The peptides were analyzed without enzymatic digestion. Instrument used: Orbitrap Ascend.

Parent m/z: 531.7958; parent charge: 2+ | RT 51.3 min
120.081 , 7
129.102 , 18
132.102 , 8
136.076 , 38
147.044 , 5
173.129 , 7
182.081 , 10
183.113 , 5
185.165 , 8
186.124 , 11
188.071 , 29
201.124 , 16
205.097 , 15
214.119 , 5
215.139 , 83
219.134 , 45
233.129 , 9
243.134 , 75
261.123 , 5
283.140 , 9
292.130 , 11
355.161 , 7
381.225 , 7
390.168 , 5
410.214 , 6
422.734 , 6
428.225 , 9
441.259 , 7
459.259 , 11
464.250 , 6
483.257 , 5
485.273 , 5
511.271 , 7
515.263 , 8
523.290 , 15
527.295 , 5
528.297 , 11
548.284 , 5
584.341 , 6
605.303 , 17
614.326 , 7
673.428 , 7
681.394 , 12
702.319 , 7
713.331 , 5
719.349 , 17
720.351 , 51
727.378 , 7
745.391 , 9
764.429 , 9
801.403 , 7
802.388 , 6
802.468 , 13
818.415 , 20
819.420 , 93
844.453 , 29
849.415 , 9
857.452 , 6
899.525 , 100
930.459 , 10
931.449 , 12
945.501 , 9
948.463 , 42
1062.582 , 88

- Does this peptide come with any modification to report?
  No.

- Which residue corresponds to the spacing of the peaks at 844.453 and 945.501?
  The gap equals 101.048 and corresponds to threonine (T), which has a residue mass of 101.048.

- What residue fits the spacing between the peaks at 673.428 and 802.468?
  The residue mass of glutamate (E) is 129.043, which matches the gap of 129.040.

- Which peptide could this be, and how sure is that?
  YPEQKVVTV
Confidence in the match: 99%

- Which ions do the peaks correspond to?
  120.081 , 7 none
129.102 , 18 none
132.102 , 8 none
136.076 , 38 immonium Y
147.044 , 5 none
173.129 , 7 none
182.081 , 10 none
183.113 , 5 none
185.165 , 8 none
186.124 , 11 none
188.071 , 29 none
201.124 , 16 y2-H2O+
205.097 , 15 none
214.119 , 5 none
215.139 , 83 none
219.134 , 45 y2+
233.129 , 9 a2+
243.134 , 75 none
261.123 , 5 b2+
283.140 , 9 none
292.130 , 11 none
355.161 , 7 int PEQ
381.225 , 7 none
390.168 , 5 b3+
410.214 , 6 none
422.734 , 6 b7++
428.225 , 9 none
441.259 , 7 y8-H2O++
459.259 , 11 none
464.250 , 6 b8-H2O++
483.257 , 5 int PEQK
485.273 , 5 int EQKV
511.271 , 7 none
515.263 , 8 none
523.290 , 15 parent-NH3++
527.295 , 5 none
528.297 , 11 none
548.284 , 5 none
584.341 , 6 none
605.303 , 17 none
614.326 , 7 none
673.428 , 7 y6+
681.394 , 12 int PEQKVV
702.319 , 7 none
713.331 , 5 none
719.349 , 17 none
720.351 , 51 none
727.378 , 7 b6-H2O+
745.391 , 9 b6+
764.429 , 9 none
801.403 , 7 none
802.388 , 6 none
802.468 , 13 y7+
818.415 , 20 none
819.420 , 93 none
844.453 , 29 b7+
849.415 , 9 none
857.452 , 6 none
899.525 , 100 y8+
930.459 , 10 none
931.449 , 12 none
945.501 , 9 b8+
948.463 , 42 none
1062.582 , 88 parent+
Further peaks fit a co-eluting peptide: IEVNGKQSW [z=2] - 205.097 y1+; 243.134 b2+; 292.130 y2+; 548.284 y4+; 605.303 y5+; 719.349 y6+; 818.415 y7+